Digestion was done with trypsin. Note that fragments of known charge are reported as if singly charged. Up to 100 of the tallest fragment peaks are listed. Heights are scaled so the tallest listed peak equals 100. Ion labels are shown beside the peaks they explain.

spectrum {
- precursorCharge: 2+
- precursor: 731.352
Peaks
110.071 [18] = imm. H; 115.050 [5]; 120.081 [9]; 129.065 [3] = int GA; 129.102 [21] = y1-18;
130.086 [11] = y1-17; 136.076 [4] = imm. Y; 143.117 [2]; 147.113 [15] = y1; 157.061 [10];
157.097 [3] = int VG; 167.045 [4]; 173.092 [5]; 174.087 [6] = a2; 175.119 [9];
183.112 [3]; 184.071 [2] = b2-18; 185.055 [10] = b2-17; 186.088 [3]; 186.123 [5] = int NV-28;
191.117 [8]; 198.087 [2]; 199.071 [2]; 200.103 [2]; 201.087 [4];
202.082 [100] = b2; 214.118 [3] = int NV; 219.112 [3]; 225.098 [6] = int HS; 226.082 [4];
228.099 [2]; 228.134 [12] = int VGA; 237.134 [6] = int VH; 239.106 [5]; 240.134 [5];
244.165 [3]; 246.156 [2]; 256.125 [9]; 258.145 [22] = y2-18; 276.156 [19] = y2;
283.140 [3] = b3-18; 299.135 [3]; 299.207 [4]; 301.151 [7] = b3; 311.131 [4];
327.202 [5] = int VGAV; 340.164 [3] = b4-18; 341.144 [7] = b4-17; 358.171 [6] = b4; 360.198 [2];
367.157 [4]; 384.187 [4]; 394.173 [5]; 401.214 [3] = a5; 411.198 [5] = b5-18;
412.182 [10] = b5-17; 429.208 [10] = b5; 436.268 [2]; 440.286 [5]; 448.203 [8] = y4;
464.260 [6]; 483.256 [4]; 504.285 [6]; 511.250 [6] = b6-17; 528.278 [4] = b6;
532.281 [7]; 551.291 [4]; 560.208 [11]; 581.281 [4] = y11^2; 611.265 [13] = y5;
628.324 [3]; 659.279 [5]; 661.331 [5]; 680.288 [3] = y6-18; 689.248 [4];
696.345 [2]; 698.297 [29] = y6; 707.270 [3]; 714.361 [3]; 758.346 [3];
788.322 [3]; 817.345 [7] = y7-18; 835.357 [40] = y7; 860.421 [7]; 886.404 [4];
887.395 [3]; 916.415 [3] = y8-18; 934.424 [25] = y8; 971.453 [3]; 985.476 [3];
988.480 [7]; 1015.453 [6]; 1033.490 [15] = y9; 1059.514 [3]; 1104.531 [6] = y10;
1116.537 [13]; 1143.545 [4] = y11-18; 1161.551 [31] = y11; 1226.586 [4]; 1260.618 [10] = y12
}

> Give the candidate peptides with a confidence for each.
1. SNVGAVVHSYGDEK	0.99

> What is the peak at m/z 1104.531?
mz=1104.531; ion=y10; description=the last 10 residues (AVVHSYGDEK), charge 1+

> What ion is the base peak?
Peak at m/z 202.082, assigned b2: the first 2 residues (SN), charge 1+.

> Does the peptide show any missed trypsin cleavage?
Count: 0.